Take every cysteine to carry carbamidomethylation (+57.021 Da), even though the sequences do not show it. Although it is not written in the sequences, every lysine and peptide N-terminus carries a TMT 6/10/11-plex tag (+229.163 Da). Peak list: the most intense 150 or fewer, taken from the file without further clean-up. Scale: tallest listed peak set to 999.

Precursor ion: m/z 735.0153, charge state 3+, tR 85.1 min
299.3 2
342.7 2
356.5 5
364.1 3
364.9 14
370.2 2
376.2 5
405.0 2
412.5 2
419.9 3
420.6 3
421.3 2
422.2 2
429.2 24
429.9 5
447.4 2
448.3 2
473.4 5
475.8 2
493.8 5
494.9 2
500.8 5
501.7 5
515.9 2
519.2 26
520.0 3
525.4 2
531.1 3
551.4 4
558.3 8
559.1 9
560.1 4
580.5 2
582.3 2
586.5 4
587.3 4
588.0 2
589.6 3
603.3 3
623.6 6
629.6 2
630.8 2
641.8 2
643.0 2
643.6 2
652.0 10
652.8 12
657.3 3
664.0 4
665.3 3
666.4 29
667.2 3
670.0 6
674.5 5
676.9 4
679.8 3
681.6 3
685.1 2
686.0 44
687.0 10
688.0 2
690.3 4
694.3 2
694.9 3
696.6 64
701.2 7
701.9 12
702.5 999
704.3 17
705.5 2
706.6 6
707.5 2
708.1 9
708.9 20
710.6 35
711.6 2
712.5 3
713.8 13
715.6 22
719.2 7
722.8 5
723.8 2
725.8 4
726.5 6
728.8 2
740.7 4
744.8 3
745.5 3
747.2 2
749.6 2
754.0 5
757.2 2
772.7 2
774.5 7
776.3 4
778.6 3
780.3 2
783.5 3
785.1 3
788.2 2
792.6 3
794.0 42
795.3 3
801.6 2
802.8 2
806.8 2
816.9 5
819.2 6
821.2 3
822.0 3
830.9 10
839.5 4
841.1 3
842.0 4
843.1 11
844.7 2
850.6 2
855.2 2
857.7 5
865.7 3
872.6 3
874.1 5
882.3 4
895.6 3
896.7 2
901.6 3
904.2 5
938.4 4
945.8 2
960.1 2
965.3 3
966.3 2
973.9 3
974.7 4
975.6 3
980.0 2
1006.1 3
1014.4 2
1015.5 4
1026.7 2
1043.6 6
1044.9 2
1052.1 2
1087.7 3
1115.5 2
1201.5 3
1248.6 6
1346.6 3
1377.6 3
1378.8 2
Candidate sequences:
- SSDWS(ph)SEEEEPVRK [0.70]
- SSDWSS(ph)EEEEPVRK [0.15]
Protein match: Atlastin-1 (Atl1, Q8BH66) | Location: 18-31 | Organism: Mus musculus | Measured neutral mass: 2202.024 Da
Peak assignments, taking the likeliest candidate: 429.2: y5++, 666.4: y9++, 519.2: b3+, 710.6: y4-H2O+, 794.0: y11-H3PO4++, 702.5: parent-H3PO4+++, 711.6: y4-H2O+ isotope

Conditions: The sample derives from Mus musculus. Sample conditions: material: striatum; treatment: L-DOPA; extract: phosphopeptide enrichment (Fe-NTA). Digestion enzyme: trypsin. Mass spectrometer Orbitrap Fusion, fragmentation CID. Fragment m/z values are accurate only to about 0.5.